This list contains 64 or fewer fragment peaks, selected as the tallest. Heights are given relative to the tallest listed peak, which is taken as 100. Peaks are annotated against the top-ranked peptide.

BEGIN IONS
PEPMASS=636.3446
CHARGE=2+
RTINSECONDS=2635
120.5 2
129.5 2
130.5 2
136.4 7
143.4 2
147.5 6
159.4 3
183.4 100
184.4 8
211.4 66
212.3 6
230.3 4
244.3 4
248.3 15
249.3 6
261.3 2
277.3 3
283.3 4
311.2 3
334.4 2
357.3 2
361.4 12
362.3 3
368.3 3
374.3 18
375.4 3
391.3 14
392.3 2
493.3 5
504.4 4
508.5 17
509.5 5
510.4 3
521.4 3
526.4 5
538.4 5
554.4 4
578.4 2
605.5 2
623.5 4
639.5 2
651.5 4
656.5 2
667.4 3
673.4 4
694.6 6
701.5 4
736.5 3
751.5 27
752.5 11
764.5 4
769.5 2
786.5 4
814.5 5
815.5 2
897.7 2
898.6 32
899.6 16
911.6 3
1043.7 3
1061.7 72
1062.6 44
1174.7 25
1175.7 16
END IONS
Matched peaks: 183.4 a(2), 211.4 b(2), 230.3 y(2)-H2O, 248.3 y(2), 361.4 y(3), 362.3 y(3) isotope, 374.3 b(3), 375.4 b(3) isotope, 493.3 a(4), 508.5 y(4), 509.5 y(4) isotope, 521.4 b(4), 578.4 b(5), 694.6 y(5), 736.5 a(6), 751.5 y(6), 752.5 y(6) isotope, 764.5 b(6), 898.6 y(7), 899.6 y(7) isotope, 911.6 b(7), 1043.7 y(8)-H2O, 1061.7 y(8), 1062.6 y(8) isotope, 1174.7 y(9), 1175.7 y(9) isotope
Proposed peptides:
- PLYFGWFLTK	99%
Chemical formula: C67H90N12O13
Theoretical neutral mass: 1270.6750 Da
Explained intensity: 78%
Bond coverage: 8 of 9
Taxon: Mus musculus
Neutral mass: 1270.675 Da
Specificity: one end was not made by the enzyme
Residues the ladder does not order: T9-K10

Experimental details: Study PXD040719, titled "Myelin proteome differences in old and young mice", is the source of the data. Origin (species): Mus musculus. Experimental condition: strain: C57BL/6J; material: sciatic nerve myelin fraction (pooled nerves); extract: myelin isolated by sucrose gradient ultracentrifugation. The proteins underwent trypsin digestion. The mass spectrometer used was Orbitrap Fusion Lumos, with HCD as the fragmentation method. Low-resolution MS/MS; allow 0.5 m/z on fragment masses.